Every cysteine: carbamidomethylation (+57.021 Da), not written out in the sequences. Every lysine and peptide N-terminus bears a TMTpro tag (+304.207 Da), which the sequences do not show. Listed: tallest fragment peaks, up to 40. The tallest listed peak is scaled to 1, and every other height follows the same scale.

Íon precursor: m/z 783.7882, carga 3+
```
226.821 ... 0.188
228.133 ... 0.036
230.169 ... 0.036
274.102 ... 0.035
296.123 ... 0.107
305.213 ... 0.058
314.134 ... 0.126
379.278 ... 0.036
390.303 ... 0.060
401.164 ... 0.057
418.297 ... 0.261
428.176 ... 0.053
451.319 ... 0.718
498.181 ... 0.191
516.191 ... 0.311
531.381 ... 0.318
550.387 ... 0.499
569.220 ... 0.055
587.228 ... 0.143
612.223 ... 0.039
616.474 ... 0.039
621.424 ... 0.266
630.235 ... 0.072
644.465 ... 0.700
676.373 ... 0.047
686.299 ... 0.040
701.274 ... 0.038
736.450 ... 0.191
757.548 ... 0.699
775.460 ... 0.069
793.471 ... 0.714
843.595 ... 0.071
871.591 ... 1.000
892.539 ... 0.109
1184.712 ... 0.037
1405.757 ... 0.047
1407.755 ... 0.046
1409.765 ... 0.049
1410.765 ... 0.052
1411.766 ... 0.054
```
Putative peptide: ILLINPTDSDAVGN(+0.98)AVK (99%)
Modifications: deamidation on N14
Theoretical neutral mass: 2348.3448 Da
Error: -0.9 ppm
Matched intensity: 86%
Bond coverage: 12 of 16
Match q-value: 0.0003
Marked peaks:
```
226.821 ... 0.188 ?
228.133 ... 0.036 int(IN)
230.169 ... 0.036 ?
274.102 ... 0.035 int(SDA)
296.123 ... 0.107 int(PTD-H2O)
305.213 ... 0.058 intact tag
314.134 ... 0.126 int(PTD)
379.278 ... 0.036 ?
390.303 ... 0.060 a1
401.164 ... 0.057 int(PTDS)
418.297 ... 0.261 b1
428.176 ... 0.053 int(NPTD)
451.319 ... 0.718 y1
498.181 ... 0.191 ?
516.191 ... 0.311 int(PTDSD)
531.381 ... 0.318 b2
550.387 ... 0.499 y2
569.220 ... 0.055 ?
587.228 ... 0.143 int(PTDSDA)
612.223 ... 0.039 ?
616.474 ... 0.039 a3
621.424 ... 0.266 y3
630.235 ... 0.072 ?
644.465 ... 0.700 b3
676.373 ... 0.047 ?
686.299 ... 0.040 ?
701.274 ... 0.038 ?
736.450 ... 0.191 y4
757.548 ... 0.699 b4
775.460 ... 0.069 ?
793.471 ... 0.714 y5
843.595 ... 0.071 a5
871.591 ... 1.000 b5
892.539 ... 0.109 y6
1184.712 ... 0.037 b8
1405.757 ... 0.047 ?
1407.755 ... 0.046 ?
1409.765 ... 0.049 ?
1410.765 ... 0.052 ?
1411.766 ... 0.054 ?
```

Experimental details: Digested with trypsin. MS used: Orbitrap Fusion Lumos.